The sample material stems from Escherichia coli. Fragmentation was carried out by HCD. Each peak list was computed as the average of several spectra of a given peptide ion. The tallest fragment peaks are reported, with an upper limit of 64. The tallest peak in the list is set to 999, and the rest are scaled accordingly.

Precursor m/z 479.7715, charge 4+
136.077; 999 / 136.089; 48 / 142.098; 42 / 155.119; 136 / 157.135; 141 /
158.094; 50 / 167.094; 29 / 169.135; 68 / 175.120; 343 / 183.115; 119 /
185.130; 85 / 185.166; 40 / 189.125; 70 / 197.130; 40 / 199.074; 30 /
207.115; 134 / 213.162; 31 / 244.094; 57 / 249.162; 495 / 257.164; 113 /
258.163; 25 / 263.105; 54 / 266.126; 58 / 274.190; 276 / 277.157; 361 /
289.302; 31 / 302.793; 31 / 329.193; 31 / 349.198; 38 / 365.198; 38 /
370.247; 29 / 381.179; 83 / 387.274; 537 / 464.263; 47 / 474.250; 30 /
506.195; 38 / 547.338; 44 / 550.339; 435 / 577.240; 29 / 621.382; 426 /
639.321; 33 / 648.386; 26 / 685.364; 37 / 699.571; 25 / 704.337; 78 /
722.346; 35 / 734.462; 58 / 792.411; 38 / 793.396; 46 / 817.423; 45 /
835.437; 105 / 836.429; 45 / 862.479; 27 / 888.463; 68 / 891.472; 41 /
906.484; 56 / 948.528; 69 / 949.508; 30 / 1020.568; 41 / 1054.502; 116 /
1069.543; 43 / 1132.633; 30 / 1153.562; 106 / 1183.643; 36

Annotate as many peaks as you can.
136.08 (immonium Y); 157.14 (internal-LA-CO); 158.09 (y1-NH3); 169.14 (internal-PV-CO); 175.12 (y1); 185.13 (internal-LA); 185.17 (internal-LV-CO); 197.13 (internal-PV); 213.16 (internal-LV); 249.16 (a2); 257.16 (y2-NH3); 258.16 (y2-NH3 M+1); 274.19 (y2); 277.16 (b2); 370.25 (y3-NH3); 387.27 (y3); 550.34 (y4); 621.38 (y5); 734.46 (y6); 862.48 (b16-H2O^2+); 1069.54 (b10)

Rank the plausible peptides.
1. IYAPVGTHETLLAYLVR [99%]

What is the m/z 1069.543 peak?
m/z 1069.543 = b10; the first 10 residues (IYAPVGTHET), charge 1+.

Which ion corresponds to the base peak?
The peak at m/z 136.077 is immonium Y: the immonium ion of tyrosine.

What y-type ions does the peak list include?
y1, y2, y3, y4, y5 and y6.